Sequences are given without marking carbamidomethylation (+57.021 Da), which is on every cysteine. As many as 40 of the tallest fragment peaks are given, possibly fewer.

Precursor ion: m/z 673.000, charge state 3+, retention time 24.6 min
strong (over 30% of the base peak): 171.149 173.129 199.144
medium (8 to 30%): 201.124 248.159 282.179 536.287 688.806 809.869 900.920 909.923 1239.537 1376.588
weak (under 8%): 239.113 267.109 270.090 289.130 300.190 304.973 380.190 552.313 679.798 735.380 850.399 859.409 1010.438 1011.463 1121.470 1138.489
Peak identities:
ion	m/z
y_2	248.159
y_4	536.287
y_6	735.380
y_7	850.399
y_8	1010.438
y_9	1138.489
y_10	1239.537
y_11	1376.588
y_11++	688.806
y_13++	809.869
y_14++	859.409
y_15++	909.923
b_2	199.144
b_3	300.190
y_9-NH3	1121.470
y_11-H2O++	679.798
y_15-H2O++	900.920
b_3-H2O	282.179
a_2	171.149
internal VT-CO	173.129
internal VT	201.124
internal HT	239.113
internal EH	267.109
internal CK	289.130
internal IEH	380.190
Proposed peptide: VVTVIEHTQCDAQCKTK
Probability correct: 0.99
Runners-up: none in contention
Modifications: only the fixed ones | Species: Dreissena polymorpha

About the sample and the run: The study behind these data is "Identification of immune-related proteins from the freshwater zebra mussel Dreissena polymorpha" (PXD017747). Source organism: Dreissena polymorpha. Enzyme used for proteolysis: trypsin. MS used: Q Exactive HF.